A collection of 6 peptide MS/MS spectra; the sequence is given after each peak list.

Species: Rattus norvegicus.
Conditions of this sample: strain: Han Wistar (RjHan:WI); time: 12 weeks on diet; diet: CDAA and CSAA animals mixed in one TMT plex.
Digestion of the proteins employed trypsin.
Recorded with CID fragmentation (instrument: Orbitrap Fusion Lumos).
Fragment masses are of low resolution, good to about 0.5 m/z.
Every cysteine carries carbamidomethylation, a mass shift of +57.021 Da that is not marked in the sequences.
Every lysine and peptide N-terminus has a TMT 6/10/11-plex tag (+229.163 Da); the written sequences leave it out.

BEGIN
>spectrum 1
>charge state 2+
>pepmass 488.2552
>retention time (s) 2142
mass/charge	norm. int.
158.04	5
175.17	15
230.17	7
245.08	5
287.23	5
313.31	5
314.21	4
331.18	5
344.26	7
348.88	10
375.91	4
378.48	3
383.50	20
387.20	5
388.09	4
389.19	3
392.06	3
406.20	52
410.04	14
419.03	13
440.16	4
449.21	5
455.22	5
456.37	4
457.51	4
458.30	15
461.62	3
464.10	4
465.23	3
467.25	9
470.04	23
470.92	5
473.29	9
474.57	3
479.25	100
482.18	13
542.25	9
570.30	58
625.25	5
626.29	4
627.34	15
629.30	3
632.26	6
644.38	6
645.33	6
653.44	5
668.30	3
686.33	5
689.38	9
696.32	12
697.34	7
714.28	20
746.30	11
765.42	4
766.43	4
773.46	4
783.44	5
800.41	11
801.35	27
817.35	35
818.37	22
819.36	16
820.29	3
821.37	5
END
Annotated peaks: y1-NH3 at 158.04, y1 at 175.17, y2-NH3 at 245.08, b1 at 287.23, y3-H2O at 331.18, b2 at 344.26, y4 at 406.20, precursor-H2O++ at 479.25, b4 at 570.30, b5 at 627.34, y6 at 632.26, a6 at 686.33, y7 at 689.38, b6-H2O at 696.32, b6-H2O isotope at 697.34, b6 at 714.28, b7-H2O at 783.44, b7 at 801.35
Best candidate: GGPEGSSR [99%]

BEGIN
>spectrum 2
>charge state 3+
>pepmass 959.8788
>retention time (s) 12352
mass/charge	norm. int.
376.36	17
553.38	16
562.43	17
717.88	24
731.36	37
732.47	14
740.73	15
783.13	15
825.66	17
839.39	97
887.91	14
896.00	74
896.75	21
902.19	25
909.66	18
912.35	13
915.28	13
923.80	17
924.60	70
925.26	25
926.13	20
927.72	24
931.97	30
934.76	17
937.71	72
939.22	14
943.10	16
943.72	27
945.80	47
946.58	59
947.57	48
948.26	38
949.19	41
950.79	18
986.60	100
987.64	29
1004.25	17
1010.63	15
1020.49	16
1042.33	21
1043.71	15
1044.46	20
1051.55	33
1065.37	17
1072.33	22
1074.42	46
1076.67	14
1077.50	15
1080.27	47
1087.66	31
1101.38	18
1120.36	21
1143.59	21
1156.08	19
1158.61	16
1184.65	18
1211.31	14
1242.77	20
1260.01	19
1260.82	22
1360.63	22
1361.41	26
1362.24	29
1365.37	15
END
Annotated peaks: y1 at 376.36, y3 at 562.43, b9++ at 717.88, b4 at 731.36, b4 isotope at 732.47, b11++ at 839.39, b12++ at 896.00, b13-H2O++ at 937.71, b13++ at 946.58, y7 at 986.60, y7 isotope at 987.64, b15++ at 1051.55, y16++ at 1074.42, y8 at 1087.66, b17++ at 1158.61, b19-H2O++ at 1242.77
Best candidate: EAWDAGKFANEITPITISVK [90%]

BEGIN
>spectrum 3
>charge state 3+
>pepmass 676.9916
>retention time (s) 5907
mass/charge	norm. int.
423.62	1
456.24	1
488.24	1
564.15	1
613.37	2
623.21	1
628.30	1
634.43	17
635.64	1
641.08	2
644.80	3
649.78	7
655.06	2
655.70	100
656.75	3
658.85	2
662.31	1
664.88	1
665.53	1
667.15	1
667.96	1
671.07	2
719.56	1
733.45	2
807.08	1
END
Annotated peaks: -
Best candidate: RM[Oxidation]SPEEFTEIM[Oxidation]NQR [90%]

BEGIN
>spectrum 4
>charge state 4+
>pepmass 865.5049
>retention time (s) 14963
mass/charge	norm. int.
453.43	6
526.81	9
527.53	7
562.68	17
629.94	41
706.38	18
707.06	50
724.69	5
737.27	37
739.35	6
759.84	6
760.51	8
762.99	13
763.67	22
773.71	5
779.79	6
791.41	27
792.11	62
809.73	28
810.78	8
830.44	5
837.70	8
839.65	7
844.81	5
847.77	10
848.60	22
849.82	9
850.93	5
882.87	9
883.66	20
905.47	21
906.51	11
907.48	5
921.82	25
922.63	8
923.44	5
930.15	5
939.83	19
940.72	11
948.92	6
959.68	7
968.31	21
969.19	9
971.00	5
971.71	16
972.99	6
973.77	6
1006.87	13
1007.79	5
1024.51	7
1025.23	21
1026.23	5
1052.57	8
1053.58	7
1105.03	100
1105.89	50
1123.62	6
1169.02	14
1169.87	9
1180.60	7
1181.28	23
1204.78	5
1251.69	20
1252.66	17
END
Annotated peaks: y19+++ at 737.27, y7 at 739.35, y12++ at 762.99, b5-H2O at 830.44, b14++ at 882.87, b6 at 905.47, b6 isotope at 906.51, y15++ at 921.82, b15++ at 939.83, b16++ at 968.31, y17++ at 1006.87, b7 at 1052.57, y19++ at 1105.03, b8 at 1123.62, y20++ at 1169.02, b9 at 1251.69, b9 isotope at 1252.66
Best candidate: YVNLEGFAQPVAVFLGIPFAKPPLGSLR [90%]

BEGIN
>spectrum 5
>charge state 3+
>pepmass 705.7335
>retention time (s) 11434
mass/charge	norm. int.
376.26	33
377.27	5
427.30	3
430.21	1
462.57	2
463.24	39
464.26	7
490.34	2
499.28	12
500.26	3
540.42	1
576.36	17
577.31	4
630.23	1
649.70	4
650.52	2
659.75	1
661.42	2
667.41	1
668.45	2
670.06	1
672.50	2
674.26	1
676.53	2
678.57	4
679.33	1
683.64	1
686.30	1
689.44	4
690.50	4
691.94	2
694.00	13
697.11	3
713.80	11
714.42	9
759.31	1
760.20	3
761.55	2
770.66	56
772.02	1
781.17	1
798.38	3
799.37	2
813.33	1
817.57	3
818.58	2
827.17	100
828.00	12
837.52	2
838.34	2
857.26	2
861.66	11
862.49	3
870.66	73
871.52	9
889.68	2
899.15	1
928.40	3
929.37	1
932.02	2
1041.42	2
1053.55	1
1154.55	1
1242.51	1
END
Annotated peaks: y1 at 376.26, y1 isotope at 377.27, y2 at 463.24, y2 isotope at 464.26, b3 at 499.28, b3 isotope at 500.26, y3 at 576.36, y3 isotope at 577.31, b12++ at 678.57, y4 at 689.44, b13++ at 713.80, b14++ at 770.66, b6 at 798.38, b6 isotope at 799.37, y6 at 817.57, b15++ at 827.17, b16-H2O++ at 861.66, b16++ at 870.66, b9 at 1053.55
Best candidate: VGIPSDPSANMGALISK [99%]

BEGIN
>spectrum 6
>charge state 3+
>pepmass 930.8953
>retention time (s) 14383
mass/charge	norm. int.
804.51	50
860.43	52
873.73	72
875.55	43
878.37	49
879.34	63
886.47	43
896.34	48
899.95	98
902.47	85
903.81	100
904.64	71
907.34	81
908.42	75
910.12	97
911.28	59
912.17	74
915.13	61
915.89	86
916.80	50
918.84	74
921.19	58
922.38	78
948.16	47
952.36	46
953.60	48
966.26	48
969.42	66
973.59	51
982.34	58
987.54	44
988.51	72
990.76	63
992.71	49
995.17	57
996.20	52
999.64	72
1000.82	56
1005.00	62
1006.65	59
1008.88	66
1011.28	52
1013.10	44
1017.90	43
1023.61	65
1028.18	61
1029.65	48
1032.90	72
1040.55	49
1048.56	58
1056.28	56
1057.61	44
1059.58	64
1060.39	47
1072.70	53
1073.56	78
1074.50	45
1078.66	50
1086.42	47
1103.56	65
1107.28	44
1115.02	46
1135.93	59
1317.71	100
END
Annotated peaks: y3 at 804.51, y4 at 903.81, y4 isotope at 904.64, b8 at 973.59, b20++ at 1029.65, y5 at 1032.90, b9 at 1072.70
Best candidate: LANFGGLAVGLGFGALAEVAKK [90%]